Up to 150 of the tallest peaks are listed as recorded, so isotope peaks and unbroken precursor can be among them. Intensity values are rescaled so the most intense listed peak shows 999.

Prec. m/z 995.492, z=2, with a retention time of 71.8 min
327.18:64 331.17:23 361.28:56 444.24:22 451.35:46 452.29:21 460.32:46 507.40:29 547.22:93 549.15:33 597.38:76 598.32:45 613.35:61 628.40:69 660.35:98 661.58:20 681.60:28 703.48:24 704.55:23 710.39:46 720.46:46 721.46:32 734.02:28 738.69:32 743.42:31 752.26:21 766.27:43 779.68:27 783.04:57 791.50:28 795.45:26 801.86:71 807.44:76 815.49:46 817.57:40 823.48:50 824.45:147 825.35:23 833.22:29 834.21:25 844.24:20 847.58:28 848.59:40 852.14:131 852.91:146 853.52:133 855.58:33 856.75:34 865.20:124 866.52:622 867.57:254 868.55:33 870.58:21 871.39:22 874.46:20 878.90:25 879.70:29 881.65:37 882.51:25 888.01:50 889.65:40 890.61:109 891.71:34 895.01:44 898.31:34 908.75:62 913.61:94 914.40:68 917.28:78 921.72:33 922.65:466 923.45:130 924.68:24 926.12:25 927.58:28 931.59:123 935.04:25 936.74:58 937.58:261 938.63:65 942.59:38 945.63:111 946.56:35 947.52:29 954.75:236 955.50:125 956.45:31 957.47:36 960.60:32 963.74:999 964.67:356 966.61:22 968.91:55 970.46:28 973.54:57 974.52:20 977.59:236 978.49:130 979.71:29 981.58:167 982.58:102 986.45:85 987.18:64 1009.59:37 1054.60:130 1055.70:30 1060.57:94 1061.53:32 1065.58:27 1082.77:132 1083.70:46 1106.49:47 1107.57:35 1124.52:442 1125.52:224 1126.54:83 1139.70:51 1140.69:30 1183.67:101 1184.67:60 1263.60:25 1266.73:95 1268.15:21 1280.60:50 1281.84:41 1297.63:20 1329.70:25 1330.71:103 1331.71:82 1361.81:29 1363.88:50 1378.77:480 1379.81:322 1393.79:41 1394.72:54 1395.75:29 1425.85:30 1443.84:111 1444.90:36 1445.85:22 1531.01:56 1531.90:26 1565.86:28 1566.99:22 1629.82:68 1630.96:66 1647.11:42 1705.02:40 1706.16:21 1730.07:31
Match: SKESDIM[Oxidation]TTN[Deamidated]GVIHVVDK, probability 99%
Bonds covered: 12 of 17
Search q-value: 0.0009
Ions assigned:
361.28: y3
460.32: y4
597.38: y5
710.39: y6
866.52: y8
981.58: y9
1082.77: y10
1183.67: y11
1330.71: y12
1443.84: y13
547.22: b5
660.35: b6
807.44: b7
1009.59: b9
1124.52: b10
1280.60: b12
1393.79: b13
1629.82: b15
865.20: b16^2
922.65: b17^2
791.50: y7-H2O
1065.58: y10-NH3
1425.85: y13-H2O
327.18: b3-H2O
890.61: b8-H2O
1106.49: b10-H2O
1263.60: b12-NH3
986.45: p-H2O^2
867.57: y8 isotope
891.71: b8-H2O isotope
982.58: y9 isotope
1083.70: y10 isotope
1125.52: b10 isotope
1184.67: y11 isotope
1331.71: y12 isotope
1444.90: y13 isotope
1630.96: b15 isotope

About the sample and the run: organism=Homo sapiens. The digest was prepared with trypsin. How were the ions fragmented? By CID. Low-resolution MS/MS; allow 0.5 m/z on fragment masses.